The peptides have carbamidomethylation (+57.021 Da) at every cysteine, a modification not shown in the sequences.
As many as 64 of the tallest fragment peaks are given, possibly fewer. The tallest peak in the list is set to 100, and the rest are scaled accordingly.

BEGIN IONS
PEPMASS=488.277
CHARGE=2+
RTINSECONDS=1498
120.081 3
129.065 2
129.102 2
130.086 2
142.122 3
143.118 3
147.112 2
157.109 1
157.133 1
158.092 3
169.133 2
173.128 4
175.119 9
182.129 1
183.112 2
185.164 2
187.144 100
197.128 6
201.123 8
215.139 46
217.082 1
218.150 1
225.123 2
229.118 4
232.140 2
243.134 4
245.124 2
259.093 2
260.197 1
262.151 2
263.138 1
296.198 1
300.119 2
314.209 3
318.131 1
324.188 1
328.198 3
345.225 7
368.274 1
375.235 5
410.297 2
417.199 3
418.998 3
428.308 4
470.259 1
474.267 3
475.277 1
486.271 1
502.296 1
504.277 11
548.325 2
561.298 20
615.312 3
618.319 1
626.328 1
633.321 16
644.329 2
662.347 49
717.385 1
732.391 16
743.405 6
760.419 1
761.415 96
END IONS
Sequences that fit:
- TIVTSEIGR (0.80)
- TIVTSELGR (0.20)
I/L variants: identical fragment masses.
Assignments (best match): 175.12 is y1, 232.14 is y2, 345.23 is y3, 474.27 is y4, 561.30 is y5, 662.35 is y6, 761.42 is y7, 215.14 is b2, 314.21 is b3, 157.11 is y1-H2O, 158.09 is y1-NH3, 328.20 is y3-NH3, 743.41 is y7-H2O, 197.13 is b2-H2O, 296.20 is b3-H2O, 187.14 is a2, 173.13 is int. VT-CO, 183.11 is int. VT-H2O, 201.12 is int. VT, 217.08 is int. SE, 225.12 is int. EI-H2O, 243.13 is int. EI, 300.12 is int. TSE-H2O, 318.13 is int. TSE, 417.20 is int. VTSE

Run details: Digestion of the proteins employed trypsin. Acquisition: HCD on Q Exactive HF.